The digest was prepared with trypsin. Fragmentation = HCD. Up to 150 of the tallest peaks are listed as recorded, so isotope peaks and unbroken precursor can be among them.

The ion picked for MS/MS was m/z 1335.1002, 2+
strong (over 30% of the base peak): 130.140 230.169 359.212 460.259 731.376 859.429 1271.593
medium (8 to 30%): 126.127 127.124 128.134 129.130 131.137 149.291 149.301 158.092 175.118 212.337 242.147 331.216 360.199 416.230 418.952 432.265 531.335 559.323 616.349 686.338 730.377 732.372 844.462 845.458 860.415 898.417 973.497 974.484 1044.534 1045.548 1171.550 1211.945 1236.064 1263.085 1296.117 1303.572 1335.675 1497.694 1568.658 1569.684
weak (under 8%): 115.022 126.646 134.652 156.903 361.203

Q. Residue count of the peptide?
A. 21 residues in total.

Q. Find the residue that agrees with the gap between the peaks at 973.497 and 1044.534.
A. It works out to 71.037, which fits alanine (A) (residue mass 71.037).

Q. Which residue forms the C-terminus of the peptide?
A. R = arginine.

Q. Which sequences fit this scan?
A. [+229.1629]-ETVGDLEAM[+15.9949]NEM[+15.9949]NDELQENAR
Confidence: 0.99

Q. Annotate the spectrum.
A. 126.13 tag reporter | 127.12 tag reporter | 128.13 tag reporter | 129.13 tag reporter | 130.14 tag reporter | 131.14 tag reporter | 158.09 y1-NH3 | 175.12 y1 | 230.17 cleaved tag | 242.15 internal-LQ | 331.22 a1 | 359.21 b1 | 360.20 y3 | 361.20 y3+i | 432.27 a2 | 460.26 b2 | 531.34 a3 | 559.32 b3 | 616.35 b4 | 730.38 y6 | 731.38 b5 | 844.46 b6 | 845.46 b6+i | 859.43 y7 | 973.50 b7 | 1044.53 b8

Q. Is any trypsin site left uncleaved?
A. None present.

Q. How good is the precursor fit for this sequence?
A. Calculation gives m/z 1335.0970, hence an error of +2.4 ppm.

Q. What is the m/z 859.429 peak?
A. Ion: y7. m/z: 859.429. Corresponds to the last 7 residues (ELQENAR), charge 1+.

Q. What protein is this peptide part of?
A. Dynactin subunit 1 (DCTN1, Q14203, Homo sapiens), residues 459 to 479; the same sequence is also encoded elsewhere (other genes: 1).